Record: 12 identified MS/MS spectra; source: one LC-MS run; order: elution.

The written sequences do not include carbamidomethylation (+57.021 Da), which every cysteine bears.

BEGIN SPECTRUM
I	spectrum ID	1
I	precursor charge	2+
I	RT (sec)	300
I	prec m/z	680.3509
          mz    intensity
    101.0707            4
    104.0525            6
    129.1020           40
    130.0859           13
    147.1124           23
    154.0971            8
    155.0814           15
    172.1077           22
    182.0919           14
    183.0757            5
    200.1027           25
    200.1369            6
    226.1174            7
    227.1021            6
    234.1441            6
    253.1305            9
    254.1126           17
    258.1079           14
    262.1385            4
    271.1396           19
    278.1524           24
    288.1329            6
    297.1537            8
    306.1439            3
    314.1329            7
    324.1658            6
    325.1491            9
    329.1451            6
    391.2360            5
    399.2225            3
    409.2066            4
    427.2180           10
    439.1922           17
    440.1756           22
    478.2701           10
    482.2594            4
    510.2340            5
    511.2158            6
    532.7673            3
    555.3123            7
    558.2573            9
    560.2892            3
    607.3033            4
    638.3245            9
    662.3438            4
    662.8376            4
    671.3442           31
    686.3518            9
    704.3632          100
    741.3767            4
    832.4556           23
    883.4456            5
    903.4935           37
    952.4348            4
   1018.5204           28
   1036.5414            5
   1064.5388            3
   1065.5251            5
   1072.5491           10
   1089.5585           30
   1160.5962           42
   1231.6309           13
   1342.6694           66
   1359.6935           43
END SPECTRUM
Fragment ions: 147.11 -> y(1) +K | 278.15 -> y(2) +M | 391.24 -> y(3) +L | 478.27 -> y(4) +S | 704.36 -> y(6) +PE | 832.46 -> y(7) +K | 903.49 -> y(8) +A | 1018.52 -> y(9) +D | 1089.56 -> y(10) +A | 1160.60 -> y(11) +A | 1231.63 -> y(12) +A | 200.10 -> b(2) +QA | 271.14 -> b(3) +A | 129.10 -> y(1)-H2O | 130.09 -> y(1)-NH3 | 686.35 -> y(6)-H2O | 182.09 -> b(2)-H2O | 183.08 -> b(2)-NH3 | 253.13 -> b(3)-H2O | 254.11 -> b(3)-NH3 | 324.17 -> b(4)-H2O | 325.15 -> b(4)-NH3 | 439.19 -> b(5)-H2O | 440.18 -> b(5)-NH3 | 510.23 -> b(6)-H2O | 511.22 -> b(6)-NH3 | 638.32 -> b(7)-H2O | 952.43 -> b(10)-NH3 | 1064.54 -> b(11)-H2O | 1065.53 -> b(11)-NH3 | 532.77 -> b(11)-H2O²⁺ | 101.07 -> a(1) | 172.11 -> a(2) | 671.34 -> parent-H2O²⁺ | 1359.69 -> parent | 200.14 -> int. AK | 227.10 -> int. PE | 258.11 -> int. AAD | 314.13 -> int. PES | 329.15 -> int. AAAD | 427.22 -> int. PESL | 558.26 -> int. PESLM | 104.05 -> imm. M
First choice: QAAADAKPESLMK
Assignment confidence: almost certain, 99%
Mods: none
Calculated monoisotopic mass: 1358.6864 Da
Error: +0.6 ppm
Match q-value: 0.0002
Observed mass: 1358.687 Da

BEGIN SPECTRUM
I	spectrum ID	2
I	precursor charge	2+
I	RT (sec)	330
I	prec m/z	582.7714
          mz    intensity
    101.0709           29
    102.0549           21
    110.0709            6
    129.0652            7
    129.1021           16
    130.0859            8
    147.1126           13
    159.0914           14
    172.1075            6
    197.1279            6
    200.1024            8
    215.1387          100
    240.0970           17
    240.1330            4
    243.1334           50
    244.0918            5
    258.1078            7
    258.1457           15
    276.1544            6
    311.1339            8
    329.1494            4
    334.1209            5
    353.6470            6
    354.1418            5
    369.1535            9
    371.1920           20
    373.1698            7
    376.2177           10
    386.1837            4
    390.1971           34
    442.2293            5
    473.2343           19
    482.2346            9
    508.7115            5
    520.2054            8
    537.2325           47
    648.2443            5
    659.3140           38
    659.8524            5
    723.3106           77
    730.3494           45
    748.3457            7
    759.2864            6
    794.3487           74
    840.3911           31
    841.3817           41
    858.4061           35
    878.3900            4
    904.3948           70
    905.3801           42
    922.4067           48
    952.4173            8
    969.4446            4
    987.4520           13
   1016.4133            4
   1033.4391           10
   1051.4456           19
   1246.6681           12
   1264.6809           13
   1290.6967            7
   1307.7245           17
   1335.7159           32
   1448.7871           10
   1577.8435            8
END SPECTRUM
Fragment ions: 147.11 -> y(1) +K | 276.15 -> y(2) +E | 390.20 -> y(3) +N | 537.23 -> y(4) +M[Oxidation] | 723.31 -> y(5) +W | 794.35 -> y(6) +A | 922.41 -> y(7) +Q | 1051.45 -> y(8) +E | 243.13 -> b(2) +LE | 371.19 -> b(3) +Q | 442.23 -> b(4) +A | 129.10 -> y(1)-H2O | 130.09 -> y(1)-NH3 | 258.15 -> y(2)-H2O | 373.17 -> y(3)-NH3 | 473.23 -> y(4)-CH4SO | 520.21 -> y(4)-NH3 | 659.31 -> y(5)-CH4SO | 353.65 -> y(5)-NH3²⁺ | 730.35 -> y(6)-CH4SO | 858.41 -> y(7)-CH4SO | 904.39 -> y(7)-H2O | 905.38 -> y(7)-NH3 | 987.45 -> y(8)-CH4SO | 1033.44 -> y(8)-H2O | 215.14 -> a(2) | 172.11 -> int. QA-CO | 200.10 -> int. QA | 240.10 -> int. EQ-H2O | 244.09 -> int. NE | 258.11 -> int. EQ | 334.12 -> int. WM[Oxidation] | 386.18 -> int. QAW | 101.07 -> imm. Q | 102.05 -> imm. E | 159.09 -> imm. W
First choice: LEQAWM[Oxidation]NEK
Assignment confidence: almost certain, 99%
Mods: oxidation on M6
Calculated monoisotopic mass: 1163.5281 Da
Error: +0.1 ppm
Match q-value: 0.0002
Observed mass: 1163.528 Da

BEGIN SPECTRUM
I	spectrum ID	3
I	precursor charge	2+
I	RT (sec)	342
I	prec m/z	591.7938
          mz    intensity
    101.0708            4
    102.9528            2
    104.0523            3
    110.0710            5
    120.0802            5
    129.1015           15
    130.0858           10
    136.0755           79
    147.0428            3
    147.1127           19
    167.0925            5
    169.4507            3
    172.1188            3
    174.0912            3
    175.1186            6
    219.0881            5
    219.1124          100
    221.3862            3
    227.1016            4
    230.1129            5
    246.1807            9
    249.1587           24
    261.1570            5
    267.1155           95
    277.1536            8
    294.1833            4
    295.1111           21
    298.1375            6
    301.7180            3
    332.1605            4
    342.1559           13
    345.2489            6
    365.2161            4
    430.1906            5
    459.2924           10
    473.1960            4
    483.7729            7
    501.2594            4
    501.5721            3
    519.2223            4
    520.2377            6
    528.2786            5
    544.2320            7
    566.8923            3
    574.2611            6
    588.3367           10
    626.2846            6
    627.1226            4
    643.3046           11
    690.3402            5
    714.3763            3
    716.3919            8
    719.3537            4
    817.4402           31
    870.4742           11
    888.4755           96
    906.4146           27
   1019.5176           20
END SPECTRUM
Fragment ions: 147.11 -> y(1) +K | 246.18 -> y(2) +V | 345.25 -> y(3) +V | 459.29 -> y(4) +N | 588.34 -> y(5) +E | 716.39 -> y(6) +Q | 817.44 -> y(7) +T | 888.48 -> y(8) +A | 1019.52 -> y(9) +M | 295.11 -> b(2) +YM | 129.10 -> y(1)-H2O | 130.09 -> y(1)-NH3 | 870.47 -> y(8)-H2O | 501.26 -> y(9)-H2O²⁺ | 267.12 -> a(2) | 230.11 -> int. TQ | 430.19 -> int. ATQE | 473.20 -> int. TQEN | 101.07 -> imm. Q | 104.05 -> imm. M | 136.08 -> imm. Y
First choice: YMATQENVVK
Assignment confidence: almost certain, 99%
Mods: none
Calculated monoisotopic mass: 1181.5751 Da
Error: -1.7 ppm
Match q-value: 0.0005
Observed mass: 1181.573 Da

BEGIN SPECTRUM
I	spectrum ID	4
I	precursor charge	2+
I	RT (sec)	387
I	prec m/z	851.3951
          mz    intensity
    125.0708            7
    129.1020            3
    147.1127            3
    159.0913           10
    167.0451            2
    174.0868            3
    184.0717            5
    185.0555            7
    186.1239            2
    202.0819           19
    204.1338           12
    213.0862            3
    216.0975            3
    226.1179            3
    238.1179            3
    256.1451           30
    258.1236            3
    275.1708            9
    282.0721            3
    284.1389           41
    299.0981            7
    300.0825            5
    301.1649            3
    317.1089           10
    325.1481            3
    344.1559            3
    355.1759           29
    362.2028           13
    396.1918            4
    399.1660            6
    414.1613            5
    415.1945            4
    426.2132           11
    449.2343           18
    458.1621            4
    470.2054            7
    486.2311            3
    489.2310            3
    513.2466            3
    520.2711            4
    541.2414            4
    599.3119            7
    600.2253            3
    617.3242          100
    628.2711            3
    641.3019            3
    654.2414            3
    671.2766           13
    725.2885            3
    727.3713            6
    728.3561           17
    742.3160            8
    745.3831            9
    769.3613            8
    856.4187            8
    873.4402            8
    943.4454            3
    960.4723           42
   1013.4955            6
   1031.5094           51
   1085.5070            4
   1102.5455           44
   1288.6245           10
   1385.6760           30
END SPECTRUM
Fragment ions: 147.11 -> y(1) +K | 204.13 -> y(2) +G | 275.17 -> y(3) +A | 362.20 -> y(4) +S | 449.23 -> y(5) +S | 520.27 -> y(6) +A | 617.32 -> y(7) +P | 745.38 -> y(8) +Q | 873.44 -> y(9) +Q | 960.47 -> y(10) +S | 1031.51 -> y(11) +A | 1102.55 -> y(12) +A | 1288.62 -> y(13) +W | 1385.68 -> y(14) +P | 202.08 -> b(2) +NS | 317.11 -> b(3) +D | 414.16 -> b(4) +P | 671.28 -> b(6) +WA | 742.32 -> b(7) +A | 129.10 -> y(1)-H2O | 186.12 -> y(2)-H2O | 599.31 -> y(7)-H2O | 727.37 -> y(8)-H2O | 728.36 -> y(8)-NH3 | 856.42 -> y(9)-NH3 | 943.45 -> y(10)-NH3 | 1013.50 -> y(11)-H2O | 184.07 -> b(2)-H2O | 185.06 -> b(2)-NH3 | 299.10 -> b(3)-H2O | 300.08 -> b(3)-NH3 | 725.29 -> b(7)-NH3 | 174.09 -> a(2) | 213.09 -> int. DP | 216.10 -> int. SQ | 226.12 -> int. QP | 256.15 -> int. PW-CO | 258.12 -> int. WA | 284.14 -> int. PW | 344.16 -> int. SQQ | 355.18 -> int. PWA | 399.17 -> int. DPW | 415.19 -> int. ASQQ | 426.21 -> int. PWAA | 470.21 -> int. DPWA | 513.25 -> int. PWAAS | 641.30 -> int. PWAASQ | 159.09 -> imm. W
First choice: NSDPWAASQQPASSAGK
Assignment confidence: almost certain, 99%
Mods: none
Calculated monoisotopic mass: 1700.7754 Da
Error: +0.1 ppm
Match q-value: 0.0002
Observed mass: 1700.776 Da

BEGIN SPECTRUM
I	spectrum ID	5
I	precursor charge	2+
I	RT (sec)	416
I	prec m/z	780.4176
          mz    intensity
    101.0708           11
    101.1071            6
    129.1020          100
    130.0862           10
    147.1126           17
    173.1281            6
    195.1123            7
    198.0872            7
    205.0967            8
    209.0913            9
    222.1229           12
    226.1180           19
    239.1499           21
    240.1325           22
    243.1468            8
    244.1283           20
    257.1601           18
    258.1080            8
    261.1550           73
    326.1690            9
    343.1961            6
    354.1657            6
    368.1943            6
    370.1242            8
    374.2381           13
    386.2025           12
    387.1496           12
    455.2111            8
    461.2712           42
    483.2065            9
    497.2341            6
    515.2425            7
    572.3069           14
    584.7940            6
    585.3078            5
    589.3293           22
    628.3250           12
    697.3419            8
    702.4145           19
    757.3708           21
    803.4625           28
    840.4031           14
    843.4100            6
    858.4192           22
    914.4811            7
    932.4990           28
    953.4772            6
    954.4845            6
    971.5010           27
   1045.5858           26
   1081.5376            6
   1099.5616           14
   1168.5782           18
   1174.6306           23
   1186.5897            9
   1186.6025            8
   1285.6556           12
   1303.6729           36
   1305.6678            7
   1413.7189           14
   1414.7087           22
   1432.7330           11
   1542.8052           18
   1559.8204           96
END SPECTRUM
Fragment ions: 147.11 -> y(1) +K | 261.16 -> y(2) +N | 374.24 -> y(3) +I | 461.27 -> y(4) +S | 589.33 -> y(5) +Q | 702.41 -> y(6) +L | 803.46 -> y(7) +T | 932.50 -> y(8) +E | 1045.59 -> y(9) +L | 1174.63 -> y(10) +E | 1303.67 -> y(11) +E | 257.16 -> b(2) +KQ | 386.20 -> b(3) +E | 515.24 -> b(4) +E | 628.33 -> b(5) +L | 757.37 -> b(6) +E | 858.42 -> b(7) +T | 971.50 -> b(8) +L | 1099.56 -> b(9) +Q | 1186.59 -> b(10) +S | 1413.72 -> b(12) +IN | 129.10 -> y(1)-H2O | 130.09 -> y(1)-NH3 | 243.15 -> y(2)-H2O | 244.13 -> y(2)-NH3 | 572.31 -> y(5)-NH3 | 343.20 -> y(6)-NH3²⁺ | 1285.66 -> y(11)-H2O | 1414.71 -> y(12)-NH3 | 239.15 -> b(2)-H2O | 240.13 -> b(2)-NH3 | 368.19 -> b(3)-H2O | 497.23 -> b(4)-H2O | 840.40 -> b(7)-H2O | 954.48 -> b(8)-NH3 | 1168.58 -> b(10)-H2O | 584.79 -> b(10)-H2O²⁺ | 101.11 -> a(1) | 1559.82 -> parent | 258.11 -> int. QE | 387.15 -> int. QEE | 101.07 -> imm. Q
First choice: KQEELETLQSINK
Assignment confidence: almost certain, 99%
Mods: none
Calculated monoisotopic mass: 1558.8203 Da
Error: +0.3 ppm
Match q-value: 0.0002
Observed mass: 1558.821 Da

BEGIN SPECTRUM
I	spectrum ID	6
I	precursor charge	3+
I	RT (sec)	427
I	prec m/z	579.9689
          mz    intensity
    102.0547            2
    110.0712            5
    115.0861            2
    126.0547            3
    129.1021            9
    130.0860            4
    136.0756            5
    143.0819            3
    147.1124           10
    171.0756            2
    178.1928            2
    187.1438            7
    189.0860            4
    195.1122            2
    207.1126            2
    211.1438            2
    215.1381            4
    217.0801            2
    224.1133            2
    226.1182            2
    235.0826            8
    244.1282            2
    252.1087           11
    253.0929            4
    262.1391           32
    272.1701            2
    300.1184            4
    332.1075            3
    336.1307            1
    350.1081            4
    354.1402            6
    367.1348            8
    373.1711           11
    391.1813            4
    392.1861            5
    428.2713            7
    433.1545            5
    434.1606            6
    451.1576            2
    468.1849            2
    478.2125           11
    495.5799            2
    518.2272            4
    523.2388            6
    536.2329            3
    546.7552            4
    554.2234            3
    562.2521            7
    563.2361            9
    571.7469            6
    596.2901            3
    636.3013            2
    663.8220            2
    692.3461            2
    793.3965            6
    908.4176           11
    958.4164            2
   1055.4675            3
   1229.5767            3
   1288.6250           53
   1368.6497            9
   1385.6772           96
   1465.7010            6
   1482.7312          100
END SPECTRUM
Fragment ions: 272.17 -> y(2) +PR | 428.27 -> y(3) +R | 546.76 -> y(8)²⁺ | 596.29 -> y(9)²⁺ +V | 1288.63 -> y(10) +P | 1385.68 -> y(11) +P | 1482.73 -> y(12) +P | 143.08 -> b(2) +AA | 392.19 -> y(6)-NH3²⁺ | 636.30 -> y(10)-NH3²⁺ | 1368.65 -> y(11)-NH3 | 1465.70 -> y(12)-NH3 | 115.09 -> a(2) | 195.11 -> int. PP | 211.14 -> int. IP | 102.05 -> imm. E | 136.08 -> imm. Y
First choice: AAIPPPVYEEQDRPR
Assignment confidence: almost certain, 99%
Mods: none
Calculated monoisotopic mass: 1736.8846 Da
Error: +0.2 ppm
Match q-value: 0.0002
Observed mass: 1736.885 Da

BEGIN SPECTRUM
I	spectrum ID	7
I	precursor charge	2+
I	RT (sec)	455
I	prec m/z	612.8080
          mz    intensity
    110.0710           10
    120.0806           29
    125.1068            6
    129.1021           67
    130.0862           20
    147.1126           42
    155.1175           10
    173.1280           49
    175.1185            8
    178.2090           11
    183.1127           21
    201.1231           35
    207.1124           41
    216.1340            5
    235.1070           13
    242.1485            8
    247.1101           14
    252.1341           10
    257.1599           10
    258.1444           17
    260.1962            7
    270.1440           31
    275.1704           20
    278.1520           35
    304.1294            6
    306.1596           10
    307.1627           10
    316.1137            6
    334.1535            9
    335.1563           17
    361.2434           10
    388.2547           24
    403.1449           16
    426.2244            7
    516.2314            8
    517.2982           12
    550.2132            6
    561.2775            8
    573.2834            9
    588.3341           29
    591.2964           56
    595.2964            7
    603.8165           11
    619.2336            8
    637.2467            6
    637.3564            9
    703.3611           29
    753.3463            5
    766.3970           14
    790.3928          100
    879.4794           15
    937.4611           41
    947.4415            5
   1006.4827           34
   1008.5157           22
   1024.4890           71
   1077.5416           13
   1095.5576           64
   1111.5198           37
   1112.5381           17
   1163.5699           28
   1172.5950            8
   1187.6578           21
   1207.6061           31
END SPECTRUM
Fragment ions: 147.11 -> y(1) +K | 275.17 -> y(2) +Q | 388.25 -> y(3) +I | 517.30 -> y(4) +E | 588.33 -> y(5) +A | 703.36 -> y(6) +D | 790.39 -> y(7) +S | 937.46 -> y(8) +F | 1024.49 -> y(9) +S | 1111.52 -> y(10) +S | 201.12 -> b(2) +LS | 129.10 -> y(1)-H2O | 130.09 -> y(1)-NH3 | 257.16 -> y(2)-H2O | 258.14 -> y(2)-NH3 | 1006.48 -> y(9)-H2O | 183.11 -> b(2)-H2O | 270.14 -> b(3)-H2O | 173.13 -> a(2) | 207.11 -> int. SF-CO | 235.11 -> int. SF | 242.15 -> int. IQ | 316.11 -> int. DAE | 403.14 -> int. SDAE | 120.08 -> imm. F
First choice: LSSFSDAEIQK
Assignment confidence: almost certain, 99%
Mods: none
Calculated monoisotopic mass: 1223.6034 Da
Error: -1.6 ppm
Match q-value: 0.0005
Observed mass: 1223.601 Da

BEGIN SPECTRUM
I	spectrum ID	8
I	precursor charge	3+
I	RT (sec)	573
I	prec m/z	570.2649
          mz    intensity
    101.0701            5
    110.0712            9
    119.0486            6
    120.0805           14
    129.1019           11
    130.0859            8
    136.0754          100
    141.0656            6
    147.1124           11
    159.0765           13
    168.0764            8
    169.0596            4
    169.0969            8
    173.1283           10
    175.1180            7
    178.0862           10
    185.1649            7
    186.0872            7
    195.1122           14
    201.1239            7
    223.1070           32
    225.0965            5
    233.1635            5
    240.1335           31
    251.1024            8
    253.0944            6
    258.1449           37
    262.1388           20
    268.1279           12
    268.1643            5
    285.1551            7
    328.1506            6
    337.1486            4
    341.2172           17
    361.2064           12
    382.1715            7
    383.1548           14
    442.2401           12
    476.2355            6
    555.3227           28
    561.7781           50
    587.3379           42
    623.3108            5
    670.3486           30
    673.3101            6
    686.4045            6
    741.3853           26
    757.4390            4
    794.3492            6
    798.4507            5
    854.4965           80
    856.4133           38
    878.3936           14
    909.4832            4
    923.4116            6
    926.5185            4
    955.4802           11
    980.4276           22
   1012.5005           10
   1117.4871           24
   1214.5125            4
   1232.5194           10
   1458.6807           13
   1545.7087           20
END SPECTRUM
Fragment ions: 147.11 -> y(1) +K | 262.14 -> y(2) +D | 361.21 -> y(3) +V | 476.24 -> y(4) +D | 923.41 -> y(8) | 980.43 -> y(9) +G | 1117.49 -> y(10) +H | 1232.52 -> y(11) +D | 673.31 -> y(12)²⁺ +L | 1458.68 -> y(13) +L | 1545.71 -> y(14) +S | 251.10 -> b(2) +YS | 129.10 -> y(1)-H2O | 130.09 -> y(1)-NH3 | 1214.51 -> y(11)-H2O | 223.11 -> a(2) | 110.07 -> imm. H | 120.08 -> imm. F | 136.08 -> imm. Y
First choice: YSLLDHGEGNFDVDK
Assignment confidence: almost certain, 99%
Mods: none
Calculated monoisotopic mass: 1707.7740 Da
Error: -0.7 ppm
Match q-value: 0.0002
Observed mass: 1707.773 Da

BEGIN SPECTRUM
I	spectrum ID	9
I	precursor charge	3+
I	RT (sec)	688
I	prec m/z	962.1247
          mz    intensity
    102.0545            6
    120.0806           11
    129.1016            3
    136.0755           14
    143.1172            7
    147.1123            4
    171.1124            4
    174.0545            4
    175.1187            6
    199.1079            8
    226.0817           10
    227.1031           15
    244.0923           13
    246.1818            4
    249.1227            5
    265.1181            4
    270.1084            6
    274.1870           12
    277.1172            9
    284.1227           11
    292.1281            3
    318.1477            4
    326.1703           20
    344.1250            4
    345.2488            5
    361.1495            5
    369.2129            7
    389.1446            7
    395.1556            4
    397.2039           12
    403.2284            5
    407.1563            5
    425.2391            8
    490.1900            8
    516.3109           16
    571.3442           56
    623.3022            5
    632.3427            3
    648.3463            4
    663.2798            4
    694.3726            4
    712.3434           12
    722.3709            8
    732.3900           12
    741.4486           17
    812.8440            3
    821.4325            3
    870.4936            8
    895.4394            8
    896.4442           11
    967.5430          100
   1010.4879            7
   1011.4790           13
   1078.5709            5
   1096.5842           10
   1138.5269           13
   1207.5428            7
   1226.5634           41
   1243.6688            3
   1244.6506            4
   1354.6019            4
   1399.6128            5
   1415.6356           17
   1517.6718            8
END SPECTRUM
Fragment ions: 147.11 -> y(1) +K | 246.18 -> y(2) +V | 345.25 -> y(3) +V | 571.34 -> y(5) +PE | 741.45 -> y(7) +GL | 870.49 -> y(8) +E | 967.54 -> y(9) +P | 1096.58 -> y(10) +E | 171.11 -> b(2) +AV | 318.15 -> b(3) +M[Oxidation] | 712.34 -> b(7) | 1354.60 -> b(13) | 129.10 -> y(1)-H2O | 1078.57 -> y(10)-H2O | 648.35 -> b(7)-CH4SO | 1207.54 -> b(12)-H2O | 143.12 -> a(2) | 284.12 -> int. PEG | 326.17 -> int. PEV | 425.24 -> int. PEVV | 623.30 -> int. PEGLPE | 102.05 -> imm. E | 120.08 -> imm. F
First choice: AVM[Oxidation]SGIHPAEDTEGTEFEPEGLPEVVK
Assignment confidence: almost certain, 99%
Mods: oxidation on M3
Calculated monoisotopic mass: 2883.3484 Da
Error: +1.3 ppm
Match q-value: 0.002
Observed mass: 2883.352 Da

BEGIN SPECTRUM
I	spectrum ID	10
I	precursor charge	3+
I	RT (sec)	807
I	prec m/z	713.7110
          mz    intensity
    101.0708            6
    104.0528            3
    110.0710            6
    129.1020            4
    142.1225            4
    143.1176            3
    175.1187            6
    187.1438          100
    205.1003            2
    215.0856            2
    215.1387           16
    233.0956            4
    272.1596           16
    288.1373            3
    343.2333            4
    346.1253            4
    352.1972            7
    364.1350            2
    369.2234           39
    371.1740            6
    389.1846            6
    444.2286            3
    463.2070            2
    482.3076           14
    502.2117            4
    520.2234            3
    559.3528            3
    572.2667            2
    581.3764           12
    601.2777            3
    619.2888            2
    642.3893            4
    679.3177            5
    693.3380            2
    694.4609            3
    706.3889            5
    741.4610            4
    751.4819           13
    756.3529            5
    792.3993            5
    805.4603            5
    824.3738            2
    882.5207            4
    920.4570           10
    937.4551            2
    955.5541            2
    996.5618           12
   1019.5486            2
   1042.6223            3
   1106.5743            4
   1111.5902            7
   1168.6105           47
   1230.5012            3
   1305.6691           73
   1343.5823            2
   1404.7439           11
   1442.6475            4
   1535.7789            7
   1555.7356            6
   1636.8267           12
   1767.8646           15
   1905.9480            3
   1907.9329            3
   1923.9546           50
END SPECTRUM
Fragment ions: 175.12 -> y(1) +R | 559.35 -> y(5) | 706.39 -> y(6) +M[Oxidation] | 805.46 -> y(7) +V | 1019.55 -> y(9) +DV | 1106.57 -> y(10) +S | 679.32 -> b(6) | 792.40 -> b(7) +L | 920.46 -> b(8) +Q | 642.39 -> y(6)-CH4SO | 741.46 -> y(7)-CH4SO | 955.55 -> y(9)-CH4SO | 101.07 -> imm. Q | 104.05 -> imm. M | 110.07 -> imm. H
First choice: VQHQDALQISDVVM[Oxidation]ASLLR
Assignment confidence: highly likely, 90%
Mods: oxidation on M14
Calculated monoisotopic mass: 2138.1154 Da
Error: -2.0 ppm
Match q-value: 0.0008
Observed mass: 2138.111 Da

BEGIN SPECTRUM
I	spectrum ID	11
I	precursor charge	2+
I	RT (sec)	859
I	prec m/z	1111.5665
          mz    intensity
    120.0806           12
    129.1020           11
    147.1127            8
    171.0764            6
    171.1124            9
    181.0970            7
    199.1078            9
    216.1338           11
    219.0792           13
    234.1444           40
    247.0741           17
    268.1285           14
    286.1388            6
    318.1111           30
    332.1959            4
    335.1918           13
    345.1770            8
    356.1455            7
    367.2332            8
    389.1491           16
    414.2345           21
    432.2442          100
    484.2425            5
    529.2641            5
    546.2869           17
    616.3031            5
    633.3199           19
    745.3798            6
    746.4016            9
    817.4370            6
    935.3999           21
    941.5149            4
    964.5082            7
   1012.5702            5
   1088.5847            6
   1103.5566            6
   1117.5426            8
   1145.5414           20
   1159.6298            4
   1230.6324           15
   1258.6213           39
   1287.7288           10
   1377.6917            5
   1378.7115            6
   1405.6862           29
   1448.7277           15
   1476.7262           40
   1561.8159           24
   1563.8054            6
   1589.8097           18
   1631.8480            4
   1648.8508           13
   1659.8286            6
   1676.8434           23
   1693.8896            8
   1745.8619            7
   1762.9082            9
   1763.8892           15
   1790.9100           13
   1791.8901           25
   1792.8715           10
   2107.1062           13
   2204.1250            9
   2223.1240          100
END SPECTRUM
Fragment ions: 147.11 -> y(1) +K | 234.14 -> y(2) +S | 335.19 -> y(3) +T | 432.24 -> y(4) +P | 546.29 -> y(5) +N | 633.32 -> y(6) +S | 746.40 -> y(7) +L | 817.44 -> y(8) +A | 964.51 -> y(9) +F | 1287.73 -> y(12) +PII | 2107.11 -> y(19) | 247.07 -> b(2) +DM | 318.11 -> b(3) +A | 389.15 -> b(4) +A | 935.40 -> b(8) | 1145.54 -> b(10) +PI | 1258.62 -> b(11) +I | 1405.69 -> b(12) +F | 1476.73 -> b(13) +A | 1589.81 -> b(14) +L | 1676.84 -> b(15) +S | 129.10 -> y(1)-H2O | 216.13 -> y(2)-H2O | 414.23 -> y(4)-H2O | 529.26 -> y(5)-NH3 | 1659.83 -> b(15)-NH3 | 219.08 -> a(2) | 1117.54 -> a(10) | 1230.63 -> a(11) | 1377.69 -> a(12) | 1448.73 -> a(13) | 1561.82 -> a(14) | 1648.85 -> a(15) | 171.11 -> int. PT-CO | 181.10 -> int. PT-H2O | 199.11 -> int. PT | 268.13 -> int. PTS-H2O | 286.14 -> int. PTS | 332.20 -> int. IFA | 120.08 -> imm. F
First choice: DMAAFNERPIIFALSNPTSK
Assignment confidence: almost certain, 99%
Mods: none
Calculated monoisotopic mass: 2221.1201 Da
Error: -0.8 ppm
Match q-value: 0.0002
Observed mass: 2221.118 Da

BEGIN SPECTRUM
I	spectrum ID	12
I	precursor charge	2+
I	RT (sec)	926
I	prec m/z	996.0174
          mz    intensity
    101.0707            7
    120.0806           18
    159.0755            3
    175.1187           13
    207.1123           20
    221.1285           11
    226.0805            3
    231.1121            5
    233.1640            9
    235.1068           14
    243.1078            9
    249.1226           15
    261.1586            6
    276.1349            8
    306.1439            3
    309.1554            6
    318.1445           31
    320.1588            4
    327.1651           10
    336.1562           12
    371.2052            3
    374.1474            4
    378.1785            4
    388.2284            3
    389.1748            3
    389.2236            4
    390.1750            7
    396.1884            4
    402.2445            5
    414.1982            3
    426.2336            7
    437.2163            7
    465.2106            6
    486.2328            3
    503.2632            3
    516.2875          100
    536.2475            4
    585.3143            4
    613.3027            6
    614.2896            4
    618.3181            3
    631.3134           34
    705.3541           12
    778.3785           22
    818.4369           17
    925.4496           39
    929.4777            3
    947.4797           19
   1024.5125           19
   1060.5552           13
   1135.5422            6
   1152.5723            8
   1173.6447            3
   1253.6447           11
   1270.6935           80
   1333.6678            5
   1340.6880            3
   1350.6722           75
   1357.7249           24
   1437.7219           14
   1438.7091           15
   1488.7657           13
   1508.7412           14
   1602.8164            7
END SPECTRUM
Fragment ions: 175.12 -> y(1) +R | 402.24 -> y(3) +NL | 618.32 -> y(5) +SE | 705.35 -> y(6) +S | 818.44 -> y(7) +L | 947.48 -> y(8) +E | 1060.56 -> y(9) +L | 1173.64 -> y(10) +L | 1270.69 -> y(11) +P | 1357.72 -> y(12) +S | 1488.77 -> y(13) +M | 1602.82 -> y(14) +N | 261.16 -> b(2) +IF | 389.22 -> b(3) +Q | 503.26 -> b(4) +N | 929.48 -> y(8)-H2O | 1340.69 -> y(12)-NH3 | 371.21 -> b(3)-H2O | 486.23 -> b(4)-NH3 | 233.16 -> a(2) | 374.15 -> int. QNM | 390.18 -> int. FQN | 101.07 -> imm. Q | 120.08 -> imm. F
First choice: IFQNMSPLLELSSENLR
Assignment confidence: almost certain, 99%
Mods: none
Calculated monoisotopic mass: 1990.0194 Da
Error: +0.4 ppm
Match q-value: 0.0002
Observed mass: 1990.020 Da

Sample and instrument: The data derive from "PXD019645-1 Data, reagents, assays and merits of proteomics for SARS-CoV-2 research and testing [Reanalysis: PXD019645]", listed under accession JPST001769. Cell line proteomes, likely fractionated for deep coverage and in part stable isotope labelled; LC-MS/MS on Orbitrap Fusion Lumos; reprocessed with MaxQuant. Digestion was done with trypsin. MS used: Orbitrap Fusion Lumos.